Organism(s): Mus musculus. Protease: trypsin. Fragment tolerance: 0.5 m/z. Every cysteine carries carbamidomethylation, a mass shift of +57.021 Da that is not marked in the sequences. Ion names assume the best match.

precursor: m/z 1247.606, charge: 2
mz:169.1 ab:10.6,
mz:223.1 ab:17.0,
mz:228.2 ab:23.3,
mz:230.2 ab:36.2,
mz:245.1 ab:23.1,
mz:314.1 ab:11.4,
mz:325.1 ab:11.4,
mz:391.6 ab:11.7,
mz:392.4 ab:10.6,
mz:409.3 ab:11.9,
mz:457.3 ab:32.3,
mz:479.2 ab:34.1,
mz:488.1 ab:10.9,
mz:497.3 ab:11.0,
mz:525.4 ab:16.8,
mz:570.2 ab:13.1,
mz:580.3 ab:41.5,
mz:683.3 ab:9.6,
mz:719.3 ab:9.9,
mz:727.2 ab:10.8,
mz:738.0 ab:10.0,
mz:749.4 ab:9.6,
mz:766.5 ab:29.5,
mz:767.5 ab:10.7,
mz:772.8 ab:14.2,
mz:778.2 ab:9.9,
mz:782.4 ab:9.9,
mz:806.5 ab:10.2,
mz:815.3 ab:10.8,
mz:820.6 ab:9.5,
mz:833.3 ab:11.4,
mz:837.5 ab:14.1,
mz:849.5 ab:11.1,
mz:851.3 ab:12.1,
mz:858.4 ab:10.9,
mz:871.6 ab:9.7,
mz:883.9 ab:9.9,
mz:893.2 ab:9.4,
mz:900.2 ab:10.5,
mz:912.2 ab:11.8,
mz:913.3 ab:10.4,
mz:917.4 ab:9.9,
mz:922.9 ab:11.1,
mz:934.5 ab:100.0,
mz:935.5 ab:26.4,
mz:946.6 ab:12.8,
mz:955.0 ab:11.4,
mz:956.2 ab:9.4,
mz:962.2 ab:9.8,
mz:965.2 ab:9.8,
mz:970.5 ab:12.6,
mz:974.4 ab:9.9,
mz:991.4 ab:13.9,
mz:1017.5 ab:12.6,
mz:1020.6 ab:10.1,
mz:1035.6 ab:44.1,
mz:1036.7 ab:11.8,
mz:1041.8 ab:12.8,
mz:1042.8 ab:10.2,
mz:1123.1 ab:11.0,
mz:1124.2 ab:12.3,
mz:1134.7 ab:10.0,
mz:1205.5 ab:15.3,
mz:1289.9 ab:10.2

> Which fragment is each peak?
y4 (392.4) | y5 +S (479.2) | y6 +T (580.3) | y7 +W (766.5) | y8 +A (837.5) | y9 +P (934.5) | y10 +T (1035.6) | y11 +V (1134.7) | b2 +TQ (230.2) | b4 +LN (457.3) | y7-NH3 (749.4) | y10-H2O (1017.5) | b3-H2O (325.1) | b9-NH3 (970.5) | y7 13C (767.5) | y9 13C (935.5) | y10 13C (1036.7)

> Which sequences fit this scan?
* TQLNLNSESSNTAVTPAWTSSASK (firm, 99%)

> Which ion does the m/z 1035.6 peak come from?
At m/z 1035.6: y10, corresponding to the last 10 residues (TPAWTSSASK), charge 1+.

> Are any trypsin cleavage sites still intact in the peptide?
No missed cleavages.

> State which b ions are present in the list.
b2 and b4.

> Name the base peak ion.
m/z 934.5 = y9; the last 9 residues (PAWTSSASK), charge 1+.